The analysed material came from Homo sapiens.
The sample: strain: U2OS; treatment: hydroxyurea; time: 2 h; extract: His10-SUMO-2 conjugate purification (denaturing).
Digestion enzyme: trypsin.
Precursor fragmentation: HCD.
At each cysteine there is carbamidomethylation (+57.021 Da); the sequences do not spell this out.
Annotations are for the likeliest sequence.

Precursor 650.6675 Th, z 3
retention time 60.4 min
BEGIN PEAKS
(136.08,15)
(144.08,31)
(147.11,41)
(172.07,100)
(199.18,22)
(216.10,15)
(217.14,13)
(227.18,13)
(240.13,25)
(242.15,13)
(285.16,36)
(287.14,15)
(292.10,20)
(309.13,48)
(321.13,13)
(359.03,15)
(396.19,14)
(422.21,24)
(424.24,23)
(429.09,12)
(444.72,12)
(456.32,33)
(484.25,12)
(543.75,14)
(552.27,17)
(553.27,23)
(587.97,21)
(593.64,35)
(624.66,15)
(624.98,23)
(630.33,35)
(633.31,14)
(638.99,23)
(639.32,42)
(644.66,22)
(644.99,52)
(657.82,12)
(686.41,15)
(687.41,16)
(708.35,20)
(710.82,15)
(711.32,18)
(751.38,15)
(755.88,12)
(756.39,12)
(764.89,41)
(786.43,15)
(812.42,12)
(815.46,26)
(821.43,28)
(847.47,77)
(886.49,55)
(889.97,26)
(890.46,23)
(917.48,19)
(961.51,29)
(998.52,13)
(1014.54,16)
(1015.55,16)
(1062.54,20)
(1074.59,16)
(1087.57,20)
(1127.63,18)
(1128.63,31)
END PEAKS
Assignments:
- 147.11: y1 +K
- 847.47: y7
- 424.24: y7^2+
- 961.51: y8 +N
- 1062.54: y9 +T
- 708.35: y12^2+ +TDH
- 764.89: y13^2+ +L
- 821.43: y14^2+ +L
- 889.97: y15^2+ +H
- 593.64: y15^3+
- 172.07: b1 +[Carbamyl]-Q
- 309.13: b2 +H
- 422.21: b3 +L
- 751.38: b6 +LTD
- 444.72: b7^2+ +H
- 552.27: b9^2+ +TN
- 657.82: b11^2+ +PN
- 755.88: y13-H2O^2+
- 756.39: y13-NH3^2+
- 812.42: y14-H2O^2+
- 292.10: b2-NH3
- 543.75: b9-NH3^2+
- 144.08: a1
- 644.66: prec-H2O^3+
- 644.99: prec-NH3^3+
- 199.18: int LL-CO
- 216.10: int TN
- 227.18: int LL
Putative IDs:
1. [Carbamyl]-QHLLTDHTNPNFQTLK (99%)
Chemical formula: C85H132N26O27 | Theoretical neutral mass: 1948.9755 Da | Bond coverage: 10 of 15 | Species: Homo sapiens | Measured neutral mass: 1948.981 Da | Stretches of unproven order: T5-D6, P10-N11, F12-L15